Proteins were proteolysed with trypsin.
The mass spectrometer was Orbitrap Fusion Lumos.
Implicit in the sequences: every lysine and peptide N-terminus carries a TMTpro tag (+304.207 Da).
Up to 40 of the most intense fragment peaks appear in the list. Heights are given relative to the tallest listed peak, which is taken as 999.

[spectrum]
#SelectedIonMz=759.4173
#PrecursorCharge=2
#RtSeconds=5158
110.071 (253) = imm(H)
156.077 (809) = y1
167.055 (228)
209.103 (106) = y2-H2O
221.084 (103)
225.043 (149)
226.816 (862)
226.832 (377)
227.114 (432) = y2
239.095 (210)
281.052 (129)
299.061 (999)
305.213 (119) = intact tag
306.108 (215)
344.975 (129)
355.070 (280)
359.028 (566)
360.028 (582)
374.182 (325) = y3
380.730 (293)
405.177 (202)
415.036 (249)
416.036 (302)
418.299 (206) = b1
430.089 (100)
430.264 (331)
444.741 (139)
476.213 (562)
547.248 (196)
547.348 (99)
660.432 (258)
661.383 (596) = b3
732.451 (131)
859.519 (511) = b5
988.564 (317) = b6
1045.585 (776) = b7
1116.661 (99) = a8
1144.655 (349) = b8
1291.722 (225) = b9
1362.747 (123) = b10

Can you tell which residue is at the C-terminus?
Histidine (H)

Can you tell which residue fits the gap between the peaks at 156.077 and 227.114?
Gap 71.037: alanine (A), residue mass 71.037.

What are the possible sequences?
LENVVEGVFAH, probability 99%

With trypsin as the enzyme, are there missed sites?
There are none.

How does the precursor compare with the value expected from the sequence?
A theoretical m/z of 759.4178 puts the error at -0.6 ppm.

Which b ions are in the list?
b1, b3, b5, b6, b7, b8, b9 and b10.